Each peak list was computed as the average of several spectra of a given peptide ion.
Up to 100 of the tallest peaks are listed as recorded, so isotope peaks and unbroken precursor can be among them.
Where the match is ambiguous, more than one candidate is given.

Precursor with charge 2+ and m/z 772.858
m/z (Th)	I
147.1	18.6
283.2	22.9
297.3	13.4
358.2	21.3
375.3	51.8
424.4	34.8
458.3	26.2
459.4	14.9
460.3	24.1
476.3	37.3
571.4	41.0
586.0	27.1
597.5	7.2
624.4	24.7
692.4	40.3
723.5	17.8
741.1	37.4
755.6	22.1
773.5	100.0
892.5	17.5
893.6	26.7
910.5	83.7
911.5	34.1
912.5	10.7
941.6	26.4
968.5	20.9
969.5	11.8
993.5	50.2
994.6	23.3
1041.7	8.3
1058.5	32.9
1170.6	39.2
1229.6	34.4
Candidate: GLGM(ox)IM(ox)GTEFTNNK
Estimated probability: 0.90
Modifications: oxidation on M4 and oxidation on M6
Theoretical neutral mass: 1543.7011 Da
Bond coverage: 5 of 13
Assigned peaks: 147.1 = y1, 358.2 = y3-NH3 or b4-NH3, 375.3 = y3 or b4, 458.3 = y4-H2O, 460.3 = a5, 476.3 = y4, 586.0 = y10++, 692.4 = b7, 892.5 = y8-H2O, 910.5 = y8, 911.5 = y8 13C, 1170.6 = y10

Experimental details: The sample originates from Zea mays. Fragmentation method: HCD. Expect fragment mass errors of up to 0.5 m/z.